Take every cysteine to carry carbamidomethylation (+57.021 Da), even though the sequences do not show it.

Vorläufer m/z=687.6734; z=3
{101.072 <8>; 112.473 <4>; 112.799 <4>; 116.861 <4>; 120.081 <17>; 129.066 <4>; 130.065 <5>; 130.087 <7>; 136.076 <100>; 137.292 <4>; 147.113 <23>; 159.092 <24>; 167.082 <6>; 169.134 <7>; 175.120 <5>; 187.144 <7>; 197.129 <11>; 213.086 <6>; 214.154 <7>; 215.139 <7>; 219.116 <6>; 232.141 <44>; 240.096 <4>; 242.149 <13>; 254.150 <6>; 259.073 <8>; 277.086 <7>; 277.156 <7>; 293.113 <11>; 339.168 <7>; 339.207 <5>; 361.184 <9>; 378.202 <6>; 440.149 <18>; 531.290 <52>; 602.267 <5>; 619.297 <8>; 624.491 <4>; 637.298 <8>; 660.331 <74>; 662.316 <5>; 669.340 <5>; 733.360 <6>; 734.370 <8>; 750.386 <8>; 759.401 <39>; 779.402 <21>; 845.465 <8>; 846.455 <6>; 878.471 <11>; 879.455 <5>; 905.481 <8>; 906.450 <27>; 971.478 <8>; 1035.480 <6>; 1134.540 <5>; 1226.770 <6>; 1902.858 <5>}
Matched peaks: 136.076 -> Imm-Y, 660.331 -> y6, 531.290 -> y5, 232.141 -> y2, 759.401 -> y7, 440.149 -> internal-YEM(ox), 242.149 -> b2, 293.113 -> internal-YE, 361.184 -> y3, 750.386 -> b6, 971.478 -> y9-CH4SO, 845.465 -> b7-H2O, 259.073 -> internal-EM(ox)-H2O, 637.298 -> b5, 101.072 -> a1, 619.297 -> b5-H2O, 214.154 -> a2, 277.156 -> internal-YL, 277.086 -> internal-EM(ox), 1035.480 -> y9, 733.360 -> b6-NH3, 378.202 -> internal-TYL, 175.120 -> y1, 1134.540 -> y10-CH4SO
Putative IDs: {"QIMTYLLYEM(ox)VEGLEGR": "secure"}
Molecular formula: C91H145N21O29S2
Precursor mass error: +1.2 ppm
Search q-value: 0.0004
Observed mass: 2059.998 Da

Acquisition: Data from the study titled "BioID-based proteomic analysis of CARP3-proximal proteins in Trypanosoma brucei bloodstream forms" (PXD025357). Sample: Trypanosoma brucei. Sample conditions: material: cells; time: bloodstream form. The peptides come from proteins digested with trypsin. What were the spectra measured on? Q Exactive. Note that fragments of known charge are reported as if singly charged.